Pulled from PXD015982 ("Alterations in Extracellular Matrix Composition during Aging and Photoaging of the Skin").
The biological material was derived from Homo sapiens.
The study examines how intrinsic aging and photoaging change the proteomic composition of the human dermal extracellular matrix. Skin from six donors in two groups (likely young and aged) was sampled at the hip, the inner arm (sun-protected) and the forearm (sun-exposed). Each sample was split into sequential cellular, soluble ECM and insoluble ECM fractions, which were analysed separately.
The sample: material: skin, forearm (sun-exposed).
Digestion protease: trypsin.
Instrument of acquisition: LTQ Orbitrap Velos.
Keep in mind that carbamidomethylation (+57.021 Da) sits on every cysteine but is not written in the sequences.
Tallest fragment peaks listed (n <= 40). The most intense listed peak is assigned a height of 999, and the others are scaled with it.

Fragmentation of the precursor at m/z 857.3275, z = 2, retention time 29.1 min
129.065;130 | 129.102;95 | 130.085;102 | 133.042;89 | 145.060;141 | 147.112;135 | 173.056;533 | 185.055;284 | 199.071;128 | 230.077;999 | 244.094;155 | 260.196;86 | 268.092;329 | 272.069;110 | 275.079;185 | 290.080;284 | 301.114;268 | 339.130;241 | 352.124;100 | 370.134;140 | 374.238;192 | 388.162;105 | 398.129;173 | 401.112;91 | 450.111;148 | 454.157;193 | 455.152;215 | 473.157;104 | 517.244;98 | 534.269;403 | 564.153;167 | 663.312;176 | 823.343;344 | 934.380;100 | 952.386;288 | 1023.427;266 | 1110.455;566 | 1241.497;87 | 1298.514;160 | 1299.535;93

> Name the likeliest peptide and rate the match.
DGGADGMSAECECNIK
ID confidence: very high, 99%

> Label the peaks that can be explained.
mz,ion
230.077,b3
1110.455,y9
173.056,b2
534.269,y4
823.343,y6
952.386,y7
290.080,int(EC)
301.114,b4
1023.427,y8
455.152,b6-H2O
374.238,y3
275.079,int(CN)
663.312,y5
398.129,b5-H2O
564.153,int(CECN)
1298.514,y11
244.094,int(GAD)
450.111,int(CEC)
145.060,a2
147.112,y1
129.065,int(GA)
272.069,int(EC-H2O)
388.162,int(CNI)
473.157,b6
130.085,y1-NH3
934.380,y7-H2O
517.244,y4-NH3
129.102,y1-H2O
133.042,immonium C(cam)
1241.497,y10
260.196,y2

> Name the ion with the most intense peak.
It is b3 at m/z 230.077: the first 3 residues (DGG), charge 1+.